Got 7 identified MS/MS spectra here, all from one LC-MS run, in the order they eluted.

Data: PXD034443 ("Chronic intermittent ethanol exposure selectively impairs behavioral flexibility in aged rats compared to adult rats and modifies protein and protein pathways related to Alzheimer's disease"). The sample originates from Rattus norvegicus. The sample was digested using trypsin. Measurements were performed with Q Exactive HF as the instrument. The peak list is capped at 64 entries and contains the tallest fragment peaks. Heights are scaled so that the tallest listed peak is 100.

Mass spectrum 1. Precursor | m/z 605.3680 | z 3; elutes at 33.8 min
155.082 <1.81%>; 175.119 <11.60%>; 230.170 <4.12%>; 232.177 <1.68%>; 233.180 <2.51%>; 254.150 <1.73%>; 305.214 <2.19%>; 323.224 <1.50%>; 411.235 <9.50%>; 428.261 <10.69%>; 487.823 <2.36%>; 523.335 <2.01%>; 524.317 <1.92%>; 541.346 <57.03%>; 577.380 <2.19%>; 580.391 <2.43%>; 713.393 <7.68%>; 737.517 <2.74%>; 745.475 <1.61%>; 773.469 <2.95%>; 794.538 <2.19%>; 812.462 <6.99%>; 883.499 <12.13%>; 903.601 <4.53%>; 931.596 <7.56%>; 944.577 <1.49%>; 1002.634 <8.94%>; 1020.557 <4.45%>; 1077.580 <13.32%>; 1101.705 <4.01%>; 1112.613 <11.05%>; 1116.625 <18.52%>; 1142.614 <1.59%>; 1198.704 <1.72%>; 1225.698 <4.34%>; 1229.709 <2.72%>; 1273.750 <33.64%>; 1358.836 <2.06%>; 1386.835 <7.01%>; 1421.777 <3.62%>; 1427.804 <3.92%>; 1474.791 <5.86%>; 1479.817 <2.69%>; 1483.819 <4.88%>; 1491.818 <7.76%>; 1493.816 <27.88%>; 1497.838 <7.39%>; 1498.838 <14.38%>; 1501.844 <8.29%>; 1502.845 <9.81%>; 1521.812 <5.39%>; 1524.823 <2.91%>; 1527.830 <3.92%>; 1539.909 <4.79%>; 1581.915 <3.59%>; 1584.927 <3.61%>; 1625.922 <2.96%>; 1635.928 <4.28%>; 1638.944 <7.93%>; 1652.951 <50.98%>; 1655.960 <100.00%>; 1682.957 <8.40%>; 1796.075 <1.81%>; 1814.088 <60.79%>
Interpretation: [TMTpro]-K[TMTpro]GHAVGDIPGVR
Estimated confidence: near certain, 99%
Share of listed intensity explained: 43%
Residues whose order the peaks leave open: G6-D7, P9-V11
Labelled peaks: y1 +R at 175.12, y4 +PGV at 428.26, y5 +I at 541.35, y7 +GD at 713.39, y8 +V at 812.46, y9 +A at 883.50, y10 +H at 1020.56, y11 +G at 1077.58, b1 +[TMTpro]-K[TMTpro] at 737.52, b2 +G at 794.54, b3 +H at 931.60, b4 +A at 1002.63, b5 +V at 1101.71, b7 +GD at 1273.75, b8 +I at 1386.84, y4-NH3 at 411.24, y5-NH3 at 524.32, a3 at 903.60, a8 at 1358.84, prec at 1814.09, internal PGV at 254.15, intact tag at 305.21

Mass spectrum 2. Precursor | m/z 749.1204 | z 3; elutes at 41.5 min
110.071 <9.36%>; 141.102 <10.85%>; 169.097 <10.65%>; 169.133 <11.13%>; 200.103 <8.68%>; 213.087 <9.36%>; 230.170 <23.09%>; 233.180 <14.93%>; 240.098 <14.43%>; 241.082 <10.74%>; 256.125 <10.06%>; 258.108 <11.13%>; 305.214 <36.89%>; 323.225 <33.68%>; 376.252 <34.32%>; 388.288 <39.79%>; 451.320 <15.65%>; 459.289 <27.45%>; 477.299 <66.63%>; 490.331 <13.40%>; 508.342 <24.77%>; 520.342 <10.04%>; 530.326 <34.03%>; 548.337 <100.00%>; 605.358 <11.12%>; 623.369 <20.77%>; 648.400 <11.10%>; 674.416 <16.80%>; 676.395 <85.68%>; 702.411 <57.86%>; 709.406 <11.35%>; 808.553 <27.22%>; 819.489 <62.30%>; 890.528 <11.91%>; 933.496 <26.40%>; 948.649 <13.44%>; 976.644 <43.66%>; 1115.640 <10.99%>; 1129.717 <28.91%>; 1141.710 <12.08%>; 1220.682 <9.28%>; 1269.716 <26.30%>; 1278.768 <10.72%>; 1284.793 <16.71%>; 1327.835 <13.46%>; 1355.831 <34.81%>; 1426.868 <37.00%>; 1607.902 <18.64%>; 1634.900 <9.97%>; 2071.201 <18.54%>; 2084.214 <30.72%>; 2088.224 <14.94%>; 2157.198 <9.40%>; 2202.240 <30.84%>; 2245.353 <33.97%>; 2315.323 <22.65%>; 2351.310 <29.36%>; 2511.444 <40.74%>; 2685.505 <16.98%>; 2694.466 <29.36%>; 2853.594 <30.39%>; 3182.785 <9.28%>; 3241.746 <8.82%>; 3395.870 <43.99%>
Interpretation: [TMTpro]-AK[TMTpro]PAPGPGAAPVDGK[TMTpro]
Estimated confidence: near certain, 99%
Share of listed intensity explained: 31%
Protein match: U3 small nucleolar RNA-interacting protein 2 (Rrp9, F7EPW8)
Location: 14-28
Organism: Rattus norvegicus
Residues whose order the peaks leave open: P3-A4, P5-G6, P7-G8, P11-V12
Labelled peaks: y1 +K[TMTpro] at 451.32, y2 +G at 508.34, y3 +D at 623.37, y5 +PV at 819.49, y6 +A at 890.53, y9 +PGA at 1115.64, y11 +PG at 1269.72, b1 +[TMTpro]-A at 376.25, b2 +K[TMTpro] at 808.55, b4 +PA at 976.64, b8 at 1284.79, b9 +A at 1355.83, b10 +A at 1426.87, y2-H2O at 490.33, y3-H2O at 605.36, a4 at 948.65, a9 at 1327.84, prec at 2245.35, internal GAA at 200.10, intact tag at 305.21

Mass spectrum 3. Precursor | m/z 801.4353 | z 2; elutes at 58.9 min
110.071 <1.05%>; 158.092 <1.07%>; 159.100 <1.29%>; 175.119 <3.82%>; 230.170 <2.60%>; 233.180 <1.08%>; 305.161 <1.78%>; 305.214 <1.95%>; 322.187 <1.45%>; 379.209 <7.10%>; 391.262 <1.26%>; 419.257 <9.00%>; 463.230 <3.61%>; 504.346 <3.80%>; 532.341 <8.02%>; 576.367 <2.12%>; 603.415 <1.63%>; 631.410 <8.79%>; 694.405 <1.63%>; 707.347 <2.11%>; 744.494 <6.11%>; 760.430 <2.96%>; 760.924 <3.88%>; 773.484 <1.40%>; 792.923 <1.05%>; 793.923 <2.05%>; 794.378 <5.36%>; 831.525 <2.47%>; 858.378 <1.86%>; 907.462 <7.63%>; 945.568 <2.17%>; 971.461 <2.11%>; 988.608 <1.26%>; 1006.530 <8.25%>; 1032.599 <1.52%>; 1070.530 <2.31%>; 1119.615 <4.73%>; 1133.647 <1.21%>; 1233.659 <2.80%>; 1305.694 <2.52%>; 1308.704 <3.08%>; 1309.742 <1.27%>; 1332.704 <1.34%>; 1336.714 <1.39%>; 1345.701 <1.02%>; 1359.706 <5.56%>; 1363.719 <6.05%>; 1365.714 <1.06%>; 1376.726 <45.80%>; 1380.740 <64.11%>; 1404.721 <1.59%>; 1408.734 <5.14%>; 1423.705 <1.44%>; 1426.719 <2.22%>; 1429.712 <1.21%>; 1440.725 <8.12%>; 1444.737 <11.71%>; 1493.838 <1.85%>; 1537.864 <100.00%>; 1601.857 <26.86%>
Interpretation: [TMTpro]-NIVLSGGSTM[Oxidation]FR
Estimated confidence: very likely, 90%
Share of listed intensity explained: 28%
Residues whose order the peaks leave open: none
Labelled peaks: y1 +R at 175.12, y2 +F at 322.19, y8 at 858.38, y9 +L at 971.46, y10 +V at 1070.53, b1 +[TMTpro]-N at 419.26, b2 +I at 532.34, b3 +V at 631.41, b4 +L at 744.49, b5 +S at 831.53, b7 +GG at 945.57, b8 +S at 1032.60, b9 +T at 1133.65, y1-NH3 at 158.09, y2-NH3 at 305.16, y7-CH4SO at 707.35, y8-CH4SO at 794.38, y9-CH4SO at 907.46, y10-CH4SO at 1006.53, y11-CH4SO at 1119.62, a1 at 391.26, a2 at 504.35, a3 at 603.42, prec-NH3^2 at 792.92, prec at 1601.86, intact tag at 305.21

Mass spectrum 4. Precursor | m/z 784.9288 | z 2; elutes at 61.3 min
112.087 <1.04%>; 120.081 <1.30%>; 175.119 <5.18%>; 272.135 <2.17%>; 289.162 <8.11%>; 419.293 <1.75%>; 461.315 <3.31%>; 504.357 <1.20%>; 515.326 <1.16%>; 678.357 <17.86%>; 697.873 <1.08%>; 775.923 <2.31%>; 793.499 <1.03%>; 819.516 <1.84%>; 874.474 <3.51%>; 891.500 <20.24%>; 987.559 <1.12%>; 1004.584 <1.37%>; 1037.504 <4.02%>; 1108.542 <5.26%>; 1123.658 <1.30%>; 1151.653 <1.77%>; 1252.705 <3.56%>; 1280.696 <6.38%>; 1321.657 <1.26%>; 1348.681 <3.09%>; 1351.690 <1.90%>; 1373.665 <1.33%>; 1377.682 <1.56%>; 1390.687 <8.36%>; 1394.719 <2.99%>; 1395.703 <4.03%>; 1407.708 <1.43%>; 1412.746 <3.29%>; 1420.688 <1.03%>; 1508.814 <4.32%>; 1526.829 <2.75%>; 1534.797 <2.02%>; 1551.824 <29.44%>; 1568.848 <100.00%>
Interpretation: [TMTpro]-RAPFDLFENR
Estimated confidence: near certain, 99%
Share of listed intensity explained: 72%
Residues whose order the peaks leave open: P3-D5
Labelled peaks: y1 +R at 175.12, y2 +N at 289.16, y5 +LFE at 678.36, y8 +PFD at 1037.50, y9 +A at 1108.54, b1 +[TMTpro]-R at 461.32, b5 at 891.50, b6 +L at 1004.58, b7 +F at 1151.65, b8 +E at 1280.70, b9^2 +N at 697.87, y2-NH3 at 272.14, b2-NH3 at 515.33, b5-NH3 at 874.47, b6-NH3 at 987.56, a2 at 504.36, a7 at 1123.66, a8 at 1252.71, prec-H2O^2 at 775.92, prec at 1568.85, R-NH3 immonium at 112.09, F immonium at 120.08

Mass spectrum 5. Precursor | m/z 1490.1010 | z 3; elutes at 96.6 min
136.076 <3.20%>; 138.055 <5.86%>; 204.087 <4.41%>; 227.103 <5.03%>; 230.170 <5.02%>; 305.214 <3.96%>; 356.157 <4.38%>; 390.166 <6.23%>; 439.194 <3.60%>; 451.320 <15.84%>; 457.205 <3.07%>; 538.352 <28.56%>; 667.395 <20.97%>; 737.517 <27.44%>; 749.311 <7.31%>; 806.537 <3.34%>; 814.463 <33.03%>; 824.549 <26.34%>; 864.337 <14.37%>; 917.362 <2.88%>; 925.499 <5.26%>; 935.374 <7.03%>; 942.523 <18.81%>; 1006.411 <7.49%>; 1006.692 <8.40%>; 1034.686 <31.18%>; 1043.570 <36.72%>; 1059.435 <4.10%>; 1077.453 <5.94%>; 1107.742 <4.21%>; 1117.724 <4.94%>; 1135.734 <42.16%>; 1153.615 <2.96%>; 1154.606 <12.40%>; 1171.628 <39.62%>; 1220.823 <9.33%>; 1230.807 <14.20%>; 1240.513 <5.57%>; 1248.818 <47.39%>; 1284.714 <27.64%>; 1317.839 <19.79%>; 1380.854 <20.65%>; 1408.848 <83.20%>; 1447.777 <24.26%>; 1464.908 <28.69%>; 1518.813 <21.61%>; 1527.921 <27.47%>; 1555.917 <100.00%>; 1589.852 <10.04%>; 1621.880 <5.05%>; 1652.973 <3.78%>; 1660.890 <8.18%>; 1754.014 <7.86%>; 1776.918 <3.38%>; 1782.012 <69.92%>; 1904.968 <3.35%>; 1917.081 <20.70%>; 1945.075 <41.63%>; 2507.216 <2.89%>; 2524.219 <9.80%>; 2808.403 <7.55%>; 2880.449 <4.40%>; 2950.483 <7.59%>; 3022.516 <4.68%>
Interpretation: [TMTpro]-K[TMTpro]SPLTIC[Carbamidomethyl]FPEYPGSNTYEDAAAYIQTQFESK[TMTpro]
Estimated confidence: near certain, 99%
Share of listed intensity explained: 87%
Protein match: Guanine nucleotide-binding protein G(o) subunit alpha (Gnao1, P59215)
Location: 281-311
Organism: Rattus norvegicus
Residues whose order the peaks leave open: P3-L4, P12-Y17, E18-D19
Labelled peaks: y1 +K[TMTpro] at 451.32, y2 +S at 538.35, y3 +E at 667.40, y4 +F at 814.46, y5 +Q at 942.52, y6 +T at 1043.57, y7 +Q at 1171.63, y8 +I at 1284.71, y9 +Y at 1447.78, y10 +A at 1518.81, y11 +A at 1589.85, y12 +A at 1660.89, y14 +ED at 1904.97, y20 at 2524.22, b1 +[TMTpro]-K[TMTpro] at 737.52, b2 +S at 824.55, b4 +PL at 1034.69, b5 +T at 1135.73, b6 +I at 1248.82, b7 +C[Carbamidomethyl] at 1408.85, b8 +F at 1555.92, b9 +P at 1652.97, b10 +E at 1782.01, b11 +Y at 1945.08, b19 at 2808.40, b21 +AA at 2950.48, y5-NH3 at 925.50, y7-H2O at 1153.62, y7-NH3 at 1154.61, b2-H2O at 806.54, b5-H2O at 1117.72, b6-H2O at 1230.81, a4 at 1006.69, a5 at 1107.74, a6 at 1220.82, a7 at 1380.85, a8 at 1527.92, a10 at 1754.01, a11 at 1917.08, internal PE at 227.10, internal PGSN at 356.16, internal PEY at 390.17, internal PGSNT at 457.21, Y immonium at 136.08, intact tag at 305.21

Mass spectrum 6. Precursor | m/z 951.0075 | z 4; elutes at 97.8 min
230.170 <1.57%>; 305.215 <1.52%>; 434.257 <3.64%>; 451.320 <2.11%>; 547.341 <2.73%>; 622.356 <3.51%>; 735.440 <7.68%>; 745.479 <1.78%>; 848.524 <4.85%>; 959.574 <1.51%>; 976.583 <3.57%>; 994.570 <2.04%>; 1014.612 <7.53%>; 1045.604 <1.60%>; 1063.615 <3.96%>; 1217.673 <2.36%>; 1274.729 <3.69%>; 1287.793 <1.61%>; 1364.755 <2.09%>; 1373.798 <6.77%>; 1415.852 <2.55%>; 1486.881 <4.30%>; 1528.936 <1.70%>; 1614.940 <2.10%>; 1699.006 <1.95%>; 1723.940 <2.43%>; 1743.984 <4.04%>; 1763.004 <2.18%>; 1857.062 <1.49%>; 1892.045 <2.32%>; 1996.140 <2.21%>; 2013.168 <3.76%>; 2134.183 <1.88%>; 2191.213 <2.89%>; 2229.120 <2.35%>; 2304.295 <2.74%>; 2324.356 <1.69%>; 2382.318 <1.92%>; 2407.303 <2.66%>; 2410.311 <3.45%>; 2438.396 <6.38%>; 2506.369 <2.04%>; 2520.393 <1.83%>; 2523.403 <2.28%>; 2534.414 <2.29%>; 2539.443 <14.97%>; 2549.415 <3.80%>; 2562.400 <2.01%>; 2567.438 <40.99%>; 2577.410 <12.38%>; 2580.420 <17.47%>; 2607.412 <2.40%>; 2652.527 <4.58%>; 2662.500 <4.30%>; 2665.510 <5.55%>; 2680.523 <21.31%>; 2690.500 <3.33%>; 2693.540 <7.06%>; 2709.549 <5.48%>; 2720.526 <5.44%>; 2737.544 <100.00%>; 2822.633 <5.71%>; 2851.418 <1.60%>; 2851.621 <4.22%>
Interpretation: [TMTpro]-VSMILQSPAFC[Carbamidomethyl]EELESM[Oxidation]IQEQFK[TMTpro]K[TMTpro]
Estimated confidence: very likely, 90%
Share of listed intensity explained: 11%
Protein match: Alpha-adducin (Add1, Q63028)
Location: 58-81
Organism: Rattus norvegicus
Residues whose order the peaks leave open: V1-M3, P8-E12, E13-L14, S16-M17, E20-K23
Labelled peaks: y1 +K[TMTpro] at 451.32, y5 at 1287.79, y6 +Q at 1415.85, y7 +I at 1528.94, y9 +SM[Oxidation] at 1763.00, y10 +E at 1892.05, y12 +EL at 2134.18, b3 +[TMTpro]-VSM at 622.36, b4 +I at 735.44, b5 +L at 848.52, b6 +Q at 976.58, b7 +S at 1063.62, y9-CH4SO at 1699.01, b7-H2O at 1045.60, intact tag at 305.22

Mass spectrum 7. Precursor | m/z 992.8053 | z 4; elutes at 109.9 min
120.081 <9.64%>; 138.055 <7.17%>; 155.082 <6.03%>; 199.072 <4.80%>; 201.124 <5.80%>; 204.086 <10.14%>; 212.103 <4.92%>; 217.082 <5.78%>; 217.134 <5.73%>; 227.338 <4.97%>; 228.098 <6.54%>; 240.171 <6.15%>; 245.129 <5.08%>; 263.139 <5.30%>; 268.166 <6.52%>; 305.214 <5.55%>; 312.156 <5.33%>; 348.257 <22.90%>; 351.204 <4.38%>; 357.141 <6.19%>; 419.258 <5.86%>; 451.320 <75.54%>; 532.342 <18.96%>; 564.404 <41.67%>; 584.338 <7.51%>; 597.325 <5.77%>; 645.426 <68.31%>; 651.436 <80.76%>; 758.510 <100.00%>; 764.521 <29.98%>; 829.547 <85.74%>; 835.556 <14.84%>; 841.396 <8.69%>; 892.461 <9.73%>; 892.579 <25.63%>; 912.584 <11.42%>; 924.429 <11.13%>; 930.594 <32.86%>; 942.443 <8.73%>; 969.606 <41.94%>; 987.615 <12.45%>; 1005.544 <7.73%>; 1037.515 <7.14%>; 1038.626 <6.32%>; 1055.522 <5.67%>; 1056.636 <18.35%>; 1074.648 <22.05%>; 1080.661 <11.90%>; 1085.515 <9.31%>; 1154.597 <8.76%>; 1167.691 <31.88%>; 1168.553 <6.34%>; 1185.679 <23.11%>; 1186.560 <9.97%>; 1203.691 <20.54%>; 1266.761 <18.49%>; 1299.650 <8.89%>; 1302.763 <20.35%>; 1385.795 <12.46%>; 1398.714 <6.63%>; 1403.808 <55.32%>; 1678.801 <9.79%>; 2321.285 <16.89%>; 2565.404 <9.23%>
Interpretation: [TMTpro]-NILIATGSEVTPFPGITIDEDTIVSSTGALSLK[TMTpro]
Estimated confidence: near certain, 99%
Share of listed intensity explained: 82%
Protein match: Dihydrolipoyl dehydrogenase, mitochondrial (Dld, Q6P6R2)
Location: 178-210
Organism: Rattus norvegicus
Residues whose order the peaks leave open: P12-F13, P14-I23, S26-T27
Labelled peaks: y1 +K[TMTpro] at 451.32, y2 +L at 564.40, y3 +S at 651.44, y4 +L at 764.52, y5 +A at 835.56, y6 +G at 892.58, y8 +ST at 1080.66, y9 +S at 1167.69, y10 +V at 1266.76, y20 at 2321.29, y22 +PF at 2565.40, b1 +[TMTpro]-N at 419.26, b2 +I at 532.34, b3 +L at 645.43, b4 +I at 758.51, b5 +A at 829.55, b6 +T at 930.59, b7 +G at 987.62, b8 +S at 1074.65, b9 +E at 1203.69, b10 +V at 1302.76, b11 +T at 1403.81, b6-H2O at 912.58, b7-H2O at 969.61, b8-H2O at 1056.64, b9-H2O at 1185.68, b11-H2O at 1385.80, internal PG at 155.08, internal SE-H2O at 199.07, internal VT at 201.12, internal SE at 217.08, internal PF-CO at 217.13, internal PF at 245.13, internal PGI at 268.17, internal PGITID at 597.33, F immonium at 120.08, intact tag at 305.21